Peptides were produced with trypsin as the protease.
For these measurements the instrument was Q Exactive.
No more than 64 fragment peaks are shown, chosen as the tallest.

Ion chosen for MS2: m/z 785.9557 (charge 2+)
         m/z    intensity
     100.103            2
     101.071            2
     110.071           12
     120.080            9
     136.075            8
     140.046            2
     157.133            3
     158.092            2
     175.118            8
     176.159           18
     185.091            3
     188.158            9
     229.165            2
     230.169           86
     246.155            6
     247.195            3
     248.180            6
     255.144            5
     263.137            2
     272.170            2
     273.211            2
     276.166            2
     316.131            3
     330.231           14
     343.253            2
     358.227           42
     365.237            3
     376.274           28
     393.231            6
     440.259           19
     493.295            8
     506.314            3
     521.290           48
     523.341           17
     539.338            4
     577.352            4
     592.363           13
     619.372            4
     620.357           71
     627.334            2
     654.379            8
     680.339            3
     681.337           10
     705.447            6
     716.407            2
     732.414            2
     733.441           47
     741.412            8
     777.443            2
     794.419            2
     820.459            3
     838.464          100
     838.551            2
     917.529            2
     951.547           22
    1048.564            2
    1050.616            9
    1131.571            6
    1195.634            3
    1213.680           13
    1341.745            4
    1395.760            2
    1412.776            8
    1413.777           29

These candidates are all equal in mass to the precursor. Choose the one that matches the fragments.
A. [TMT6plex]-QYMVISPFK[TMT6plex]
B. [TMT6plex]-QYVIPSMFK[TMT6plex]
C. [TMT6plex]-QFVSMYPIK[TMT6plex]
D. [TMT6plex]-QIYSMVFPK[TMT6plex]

B; [TMT6plex]-QYVIPSMFK[TMT6plex]. For the b and y ions, the match counts are 8 for A, 15 for B, 4 for C and 4 for D.

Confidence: 99%
Marked peaks:
376.274 y1
523.341 y2
654.379 y3
741.412 y4
838.464 y5
951.547 y6
1050.616 y7
1213.680 y8
358.227 b1
521.290 b2
620.357 b3
733.441 b4
917.529 b6
1048.564 b7
1195.634 b8
506.314 y2-17
820.459 y5-18
716.407 b4-17
330.231 a1
493.295 a2
592.363 a3
705.447 a4
777.443 p-17^2+
185.091 int. PS
263.137 int. YV
316.131 int. PSM
101.071 immonium Q
120.080 immonium F
136.075 immonium Y
230.169 whole tag